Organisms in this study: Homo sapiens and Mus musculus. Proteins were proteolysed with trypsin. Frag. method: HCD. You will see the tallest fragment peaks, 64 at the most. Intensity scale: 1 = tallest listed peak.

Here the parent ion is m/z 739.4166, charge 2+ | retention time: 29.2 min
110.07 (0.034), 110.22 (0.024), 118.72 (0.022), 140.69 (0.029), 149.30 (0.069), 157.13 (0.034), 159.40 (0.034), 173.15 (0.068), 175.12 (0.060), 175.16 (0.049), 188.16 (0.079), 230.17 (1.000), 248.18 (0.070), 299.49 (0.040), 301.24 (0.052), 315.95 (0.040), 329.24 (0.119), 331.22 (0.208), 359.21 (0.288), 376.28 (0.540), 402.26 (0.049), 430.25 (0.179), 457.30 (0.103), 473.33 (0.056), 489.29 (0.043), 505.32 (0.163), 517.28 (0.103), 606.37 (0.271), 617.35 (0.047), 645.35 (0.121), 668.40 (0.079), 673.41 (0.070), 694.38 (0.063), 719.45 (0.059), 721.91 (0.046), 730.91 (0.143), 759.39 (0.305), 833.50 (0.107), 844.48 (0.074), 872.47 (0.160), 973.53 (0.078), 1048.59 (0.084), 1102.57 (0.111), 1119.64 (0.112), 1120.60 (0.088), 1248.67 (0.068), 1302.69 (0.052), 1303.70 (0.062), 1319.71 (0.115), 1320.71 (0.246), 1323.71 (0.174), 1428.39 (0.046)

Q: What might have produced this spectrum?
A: (+229.16)-EASQNITEK(+229.16)
How sure: 99%
Competing matches: none found

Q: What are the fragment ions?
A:
y1: 376.28
y2: 505.32
y3: 606.37
y4: 719.45
y5: 833.50
y7: 1048.59
y8: 1119.64
b1: 359.21
b2: 430.25
b3: 517.28
b4: 645.35
b5: 759.39
b6: 872.47
b7: 973.53
b8: 1102.57
a1: 331.22
a2: 402.26
a3: 489.29
a4: 617.35
a6: 844.48
p-NH3 2+: 730.91
tag ion: 230.17

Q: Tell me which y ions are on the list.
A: y1, y2, y3, y4, y5, y7 and y8.